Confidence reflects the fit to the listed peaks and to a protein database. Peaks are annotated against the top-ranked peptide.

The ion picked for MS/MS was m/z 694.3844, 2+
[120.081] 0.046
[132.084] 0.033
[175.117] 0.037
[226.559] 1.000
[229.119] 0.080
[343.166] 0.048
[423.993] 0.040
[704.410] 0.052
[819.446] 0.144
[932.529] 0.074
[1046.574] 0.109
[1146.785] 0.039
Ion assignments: 819.446 = y7 | 1046.574 = y9 | 229.119 = b2 | 932.529 = y8 | 704.410 = y6 | 175.117 = y1
Suggested sequence: IDINIDALLTMR
Probability correct: 99%
Modifications: none
Monoisotopic mass: 1386.7541 Da
Matched intensity: 29%
Protein: L-threonine 3-dehydrogenase (SAMN02745226_01148, A0A1M7SQS2)
Residues: 274-285
Species: Fervidobacterium gondwanense
Precursor neutral mass: 1386.754 Da
Residues whose order the peaks leave open: I1-D2, A7-M11

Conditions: Biological source: Fervidobacterium gondwanense DSM 13020. The sample: strain: DSM 13020; genome: CP126501. Digest: trypsin. Note that the instrument was Orbitrap Exploris 480.